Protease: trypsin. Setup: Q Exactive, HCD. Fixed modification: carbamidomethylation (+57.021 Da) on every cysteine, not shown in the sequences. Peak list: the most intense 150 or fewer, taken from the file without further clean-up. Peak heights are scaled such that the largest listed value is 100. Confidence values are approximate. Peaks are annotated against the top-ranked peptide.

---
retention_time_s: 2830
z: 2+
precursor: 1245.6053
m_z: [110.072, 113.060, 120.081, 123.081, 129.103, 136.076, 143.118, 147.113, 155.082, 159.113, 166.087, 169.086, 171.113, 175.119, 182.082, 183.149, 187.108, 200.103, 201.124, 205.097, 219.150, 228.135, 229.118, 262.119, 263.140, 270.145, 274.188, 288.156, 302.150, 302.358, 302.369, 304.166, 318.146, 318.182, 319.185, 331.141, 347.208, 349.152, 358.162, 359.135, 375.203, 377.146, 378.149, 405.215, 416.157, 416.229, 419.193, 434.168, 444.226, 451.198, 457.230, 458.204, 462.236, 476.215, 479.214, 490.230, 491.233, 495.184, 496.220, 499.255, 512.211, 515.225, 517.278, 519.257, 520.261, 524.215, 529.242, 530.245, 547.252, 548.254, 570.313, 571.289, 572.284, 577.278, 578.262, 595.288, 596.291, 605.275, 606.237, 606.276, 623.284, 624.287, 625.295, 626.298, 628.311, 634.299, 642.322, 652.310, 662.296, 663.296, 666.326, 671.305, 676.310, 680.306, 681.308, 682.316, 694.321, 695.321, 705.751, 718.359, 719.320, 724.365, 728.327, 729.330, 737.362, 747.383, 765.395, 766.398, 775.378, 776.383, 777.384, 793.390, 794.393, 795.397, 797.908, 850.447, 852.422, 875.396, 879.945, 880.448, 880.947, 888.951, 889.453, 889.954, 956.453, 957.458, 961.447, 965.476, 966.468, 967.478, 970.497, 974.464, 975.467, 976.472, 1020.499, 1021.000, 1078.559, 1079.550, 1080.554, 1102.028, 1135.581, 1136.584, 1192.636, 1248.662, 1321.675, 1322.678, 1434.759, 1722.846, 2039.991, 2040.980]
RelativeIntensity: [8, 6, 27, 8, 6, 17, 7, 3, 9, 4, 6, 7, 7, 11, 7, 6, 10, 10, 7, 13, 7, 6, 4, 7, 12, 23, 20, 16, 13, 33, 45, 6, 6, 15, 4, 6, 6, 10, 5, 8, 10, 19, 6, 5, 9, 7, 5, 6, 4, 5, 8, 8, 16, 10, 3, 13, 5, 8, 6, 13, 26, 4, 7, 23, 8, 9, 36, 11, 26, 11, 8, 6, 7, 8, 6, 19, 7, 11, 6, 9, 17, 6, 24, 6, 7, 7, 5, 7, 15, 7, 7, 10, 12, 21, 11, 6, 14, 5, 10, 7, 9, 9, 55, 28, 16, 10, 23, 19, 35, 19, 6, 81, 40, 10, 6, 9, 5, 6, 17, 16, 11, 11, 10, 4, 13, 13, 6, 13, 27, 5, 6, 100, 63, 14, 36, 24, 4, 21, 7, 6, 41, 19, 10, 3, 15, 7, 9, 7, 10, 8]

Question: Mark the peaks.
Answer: 1020.499 [y17(2+)]; 966.468 [y8]; 120.081 [F immonium]; 1021.000 [y17(2+) iso1]; 270.145 [b3-H2O]; 1079.550 [y9]; 274.188 [y2]; 136.076 [Y immonium]; 288.156 [b3]; 1321.675 [y11]; 175.119 [y1]; 2039.991 [y17]; 187.108 [b2]; 1192.636 [y10]; 1434.759 [y12]; 724.365 [y6]; 2040.980 [y17 iso1]; 1722.846 [y14]; 1080.554 [y9 iso1]; 1322.678 [y11 iso1]; 1102.028 [y18(2+)]; 852.422 [y7]; 967.478 [y8 iso1]; 159.113 [a2]

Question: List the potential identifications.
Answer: SVTYPGYCQIEIINQSFTDVR - almost certain

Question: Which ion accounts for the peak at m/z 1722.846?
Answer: m/z: 1722.846 | Ion: y14 | Description: the last 14 residues (CQIEIINQSFTDVR), charge 1+

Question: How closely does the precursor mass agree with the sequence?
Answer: The computed m/z is 1245.6021; the error is therefore +2.6 ppm.

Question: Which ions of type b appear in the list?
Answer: b2 and b3.